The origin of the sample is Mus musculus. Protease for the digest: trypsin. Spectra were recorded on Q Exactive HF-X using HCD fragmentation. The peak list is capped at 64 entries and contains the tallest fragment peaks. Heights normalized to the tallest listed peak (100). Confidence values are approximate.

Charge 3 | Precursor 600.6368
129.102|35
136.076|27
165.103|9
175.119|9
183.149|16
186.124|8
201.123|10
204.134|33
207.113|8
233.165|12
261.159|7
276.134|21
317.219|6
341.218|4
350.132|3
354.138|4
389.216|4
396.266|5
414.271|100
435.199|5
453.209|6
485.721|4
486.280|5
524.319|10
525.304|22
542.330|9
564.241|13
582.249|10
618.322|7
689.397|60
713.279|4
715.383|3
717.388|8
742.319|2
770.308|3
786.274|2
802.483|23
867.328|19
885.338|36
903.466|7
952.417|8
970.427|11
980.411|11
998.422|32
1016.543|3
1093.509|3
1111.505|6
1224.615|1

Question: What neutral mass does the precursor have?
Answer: 1798.889 Da. Working: subtract the proton mass 1.00728 from the m/z, then multiply by 3.

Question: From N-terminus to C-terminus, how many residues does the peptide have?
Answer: It has 16 residues.

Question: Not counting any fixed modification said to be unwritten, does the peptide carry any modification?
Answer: None.

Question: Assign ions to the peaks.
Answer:
204.13,y2 +GK
317.22,y3 +I
414.27,y4 +P
542.33,y5 +Q
689.40,y6 +F
802.48,y7 +I
453.21,b4
582.25,b5 +E
885.34,b8 +MDG
998.42,b9 +L
1111.51,b10 +I
129.10,y1-H2O
186.12,y2-H2O
525.30,y5-NH3
435.20,b4-H2O
564.24,b5-H2O
867.33,b8-H2O
980.41,b9-H2O
1093.51,b10-H2O
201.12,a2
970.43,a9
233.17,internal IF-CO
261.16,internal IF
276.13,internal FQ
354.14,internal SHE
389.22,internal IFQ

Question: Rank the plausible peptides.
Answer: EVSHEMDGLIFQPIGK - very high, 98%

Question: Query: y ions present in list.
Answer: y2, y3, y4, y5, y6 and y7.

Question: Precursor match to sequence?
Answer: Error -2.1 ppm vs. calculated m/z 600.6381.

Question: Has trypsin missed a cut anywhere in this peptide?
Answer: There are none.

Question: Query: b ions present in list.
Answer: b4, b5, b8, b9 and b10.